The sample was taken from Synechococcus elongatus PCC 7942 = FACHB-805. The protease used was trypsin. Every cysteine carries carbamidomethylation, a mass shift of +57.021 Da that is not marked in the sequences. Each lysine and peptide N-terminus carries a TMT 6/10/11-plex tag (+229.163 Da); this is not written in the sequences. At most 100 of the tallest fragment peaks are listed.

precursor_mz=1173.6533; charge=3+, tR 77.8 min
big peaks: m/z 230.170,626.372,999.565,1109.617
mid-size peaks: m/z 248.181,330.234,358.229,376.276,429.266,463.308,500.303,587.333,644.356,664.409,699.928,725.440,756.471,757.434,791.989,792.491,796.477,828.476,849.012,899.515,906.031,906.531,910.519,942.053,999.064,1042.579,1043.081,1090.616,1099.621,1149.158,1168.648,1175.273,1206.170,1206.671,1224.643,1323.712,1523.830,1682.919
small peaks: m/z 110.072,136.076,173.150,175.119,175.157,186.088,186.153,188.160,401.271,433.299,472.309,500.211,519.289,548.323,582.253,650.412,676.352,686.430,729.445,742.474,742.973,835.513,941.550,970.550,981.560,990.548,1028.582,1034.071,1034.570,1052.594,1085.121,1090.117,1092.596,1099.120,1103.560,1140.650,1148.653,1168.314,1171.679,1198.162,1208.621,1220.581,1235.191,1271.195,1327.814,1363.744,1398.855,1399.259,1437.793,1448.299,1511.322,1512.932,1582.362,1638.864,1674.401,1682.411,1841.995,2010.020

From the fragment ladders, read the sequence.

The neutral mass of the precursor (m/z 1173.6533, 3+) is 3517.938 Da.

For the y series, read from the C-terminus and start from water plus a proton (19.018):
y1 376.276: +357.258 = K(+229.16)
y2 463.308: +87.032 = S
y3 626.372: +163.064 = Y
y4 725.440: +99.068 = V
y5 796.477: +71.037 = A
y6 910.519: +114.042 = N
y7 981.560: +71.041 = A
y8 1052.594: +71.034 = A
y9 1109.617: +57.023 = G
Last y ion to whole peptide (MH+): 2409.33 = an unread stretch

From a start of one proton (1.007), the b ions read from the N-terminal end:
b1 358.229: +357.222 = Q with the terminal +229.16
b2 429.266: +71.037 = A
b3 500.303: +71.037 = A
b4 587.333: +87.030 = S
b5 644.356: +57.023 = G
b6 757.434: +113.078 = L/I
b7 828.476: +71.042 = A
b8 899.515: +71.039 = A
b9 970.550: +71.035 = A
b10 1327.814: +357.264 = K(+229.16)
b11 1398.855: +71.041 = A

Across the two ladders, b 1398.855 to the complement of y 1109.617: 1011.48 = an unread stretch

What the steps support is QAASGLAAAKA(1011.48 Da)GAANAVYSK; they leave the rest open. Mass does not tell L from I, so L stands for either.

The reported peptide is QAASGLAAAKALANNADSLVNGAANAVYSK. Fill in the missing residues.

LANNADSLVN accounts for the 1011.48 gap (calc. 1011.499).
Its calculated mass is 3517.946 Da, and the precursor gives 3517.938.

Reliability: near certain, 99%
Labelled peaks: 376.276 is y1; 463.308 is y2; 626.372 is y3; 725.440 is y4; 796.477 is y5; 910.519 is y6; 981.560 is y7; 1052.594 is y8; 1109.617 is y9; 358.229 is b1; 429.266 is b2; 500.303 is b3; 587.333 is b4; 644.356 is b5; 757.434 is b6; 828.476 is b7; 899.515 is b8; 970.550 is b9; 1327.814 is b10; 664.409 is b10++; 1398.855 is b11; 699.928 is b11++; 756.471 is b12++; 791.989 is b13++; 849.012 is b14++; 906.031 is b15++; 941.550 is b16++; 999.064 is b17++; 1042.579 is b18++; 1099.120 is b19++; 1148.653 is b20++; 1092.596 is y9-NH3; 990.548 is b17-NH3++; 1034.071 is b18-NH3++; 1090.117 is b19-H2O++; 1090.616 is b19-NH3++; 330.234 is a1; 401.271 is a2; 472.309 is a3; 729.445 is a6; 186.088 is int(AN); 136.076 is Imm-Y; 230.170 is whole tag; 792.491 is b13++ isotope; 906.531 is b15++ isotope; 942.053 is b16++ isotope; 999.565 is b17++ isotope; 1034.570 is b18-NH3++ isotope; 1043.081 is b18++ isotope; 1149.158 is b20++ isotope